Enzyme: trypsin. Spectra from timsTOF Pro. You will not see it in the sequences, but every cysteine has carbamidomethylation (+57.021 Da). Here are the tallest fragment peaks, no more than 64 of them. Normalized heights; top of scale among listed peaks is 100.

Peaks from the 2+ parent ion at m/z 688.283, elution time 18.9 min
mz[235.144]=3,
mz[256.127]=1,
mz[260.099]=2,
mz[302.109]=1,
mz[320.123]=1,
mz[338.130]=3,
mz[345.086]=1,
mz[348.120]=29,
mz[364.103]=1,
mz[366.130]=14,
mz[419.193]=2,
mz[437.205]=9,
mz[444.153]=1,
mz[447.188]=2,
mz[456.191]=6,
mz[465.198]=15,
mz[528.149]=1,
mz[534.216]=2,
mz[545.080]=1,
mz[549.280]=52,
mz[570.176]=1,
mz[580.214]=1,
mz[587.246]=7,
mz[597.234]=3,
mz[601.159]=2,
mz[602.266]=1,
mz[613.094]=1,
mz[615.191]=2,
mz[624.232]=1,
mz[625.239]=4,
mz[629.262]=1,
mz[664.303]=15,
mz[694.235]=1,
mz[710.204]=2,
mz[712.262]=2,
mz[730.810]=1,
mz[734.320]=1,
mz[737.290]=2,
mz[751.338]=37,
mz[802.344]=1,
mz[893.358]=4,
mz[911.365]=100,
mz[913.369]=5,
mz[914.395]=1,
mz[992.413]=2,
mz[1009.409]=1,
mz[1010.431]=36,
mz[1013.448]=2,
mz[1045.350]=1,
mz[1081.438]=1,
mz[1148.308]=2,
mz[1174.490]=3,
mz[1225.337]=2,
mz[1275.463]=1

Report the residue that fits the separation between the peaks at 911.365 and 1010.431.
The match is valine (V): gap 99.066, residue mass 99.068.

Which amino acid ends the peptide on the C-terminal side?
Arginine, written R.

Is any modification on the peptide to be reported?
The answer is no.

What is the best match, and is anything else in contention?
DSYVCSDPNYR
Reliability: very high, 99%

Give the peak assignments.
{"a(3)": 338.130, "b(3)-H2O": 348.120, "b(3)": 366.130, "a(4)": 437.205, "b(4)-H2O": 447.188, "y(7)^2+": 456.191, "b(4)": 465.198, "y(4)": 549.280, "y(9)^2+": 587.246, "a(5)": 597.234, "b(5)": 625.239, "y(5)": 664.303, "b(6)": 712.262, "y(6)-NH3": 734.320, "y(6)": 751.338, "y(7)-H2O": 893.358, "y(7)": 911.365, "y(8)-H2O": 992.413, "y(8)": 1010.431}